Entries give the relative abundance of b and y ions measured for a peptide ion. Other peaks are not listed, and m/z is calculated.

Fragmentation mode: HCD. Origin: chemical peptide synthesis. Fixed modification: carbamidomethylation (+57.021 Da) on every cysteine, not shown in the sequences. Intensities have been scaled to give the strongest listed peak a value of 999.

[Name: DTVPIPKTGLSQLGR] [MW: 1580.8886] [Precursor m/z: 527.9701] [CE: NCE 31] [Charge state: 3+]
#m/z	intensidade	atribuição
217.082	120	b2
232.140	20	y2
316.150	10	b3
345.224	20	y3
473.283	10	y4
480.285	60	y9^2
528.812	999	y10^2
560.315	60	y5
585.354	50	y11^2
633.880	250	y12^2
673.399	20	y6
683.414	40	y13^2
730.421	90	y7
831.468	230	y8
959.563	30	y9
1056.616	260	y10
END

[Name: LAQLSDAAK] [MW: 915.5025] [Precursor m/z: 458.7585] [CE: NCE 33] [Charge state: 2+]
#m/z	intensidade	atribuição
147.113	939	y1
185.128	480	b2
218.150	270	y2
289.187	410	y3
313.187	230	b3
404.214	250	y4
491.246	999	y5
604.330	939	y6
732.389	529	y7
803.426	689	y8
END

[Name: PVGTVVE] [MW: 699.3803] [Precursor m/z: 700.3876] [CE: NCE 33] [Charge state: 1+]
#m/z	intensidade	atribuição
197.128	525	b2
247.129	288	y2
254.150	587	b3
355.198	999	b4
454.266	711	b5
553.334	268	b6
END

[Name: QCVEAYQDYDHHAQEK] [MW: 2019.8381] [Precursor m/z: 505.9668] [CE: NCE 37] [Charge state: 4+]
#m/z	intensidade	atribuição
147.113	632	y1
276.155	398	y2
289.096	632	b2
306.659	82	y5^2
375.188	550	y6^2
388.165	285	b3
404.214	214	y3
432.702	265	y7^2
475.251	642	y4
514.233	367	y8^2
517.208	326	b4
571.747	622	y9^2
588.245	642	b5
612.310	999	y5
749.369	398	y6
864.396	184	y7
1142.486	92	y9
END

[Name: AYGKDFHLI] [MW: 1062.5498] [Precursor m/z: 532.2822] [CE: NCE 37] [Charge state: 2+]
#m/z	intensidade	atribuição
132.102	350	y1
235.108	856	b2
245.186	661	y2
292.129	169	b3
382.245	934	y3
386.721	78	y6^2
410.193	350	b7^2
415.232	234	y7^2
420.224	156	b4
496.764	130	y8^2
529.313	208	y4
535.251	285	b5
644.340	389	y5
682.320	363	b6
772.435	143	y6
819.378	999	b7
829.457	921	y7
END

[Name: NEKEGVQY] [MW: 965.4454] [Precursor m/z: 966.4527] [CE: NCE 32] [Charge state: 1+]
#m/z	intensidade	atribuição
244.093	430	b2
310.140	210	y2
372.188	360	b3
501.230	929	b4
558.252	390	b5
657.320	999	b6
723.367	609	y6
785.379	410	b7
END

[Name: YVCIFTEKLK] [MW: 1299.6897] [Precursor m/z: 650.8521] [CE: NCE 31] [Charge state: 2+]
#m/z	intensidade	atribuição
147.113	90	y1
260.197	60	y2
263.139	300	b2
388.292	100	y3
423.170	360	b3
517.334	70	y4
519.786	400	y8^2
536.254	30	b4
569.320	150	y9^2
618.382	210	y5
765.451	679	y6
878.535	400	y7
1038.565	999	y8
1137.634	50	y9
1154.591	30	b9
END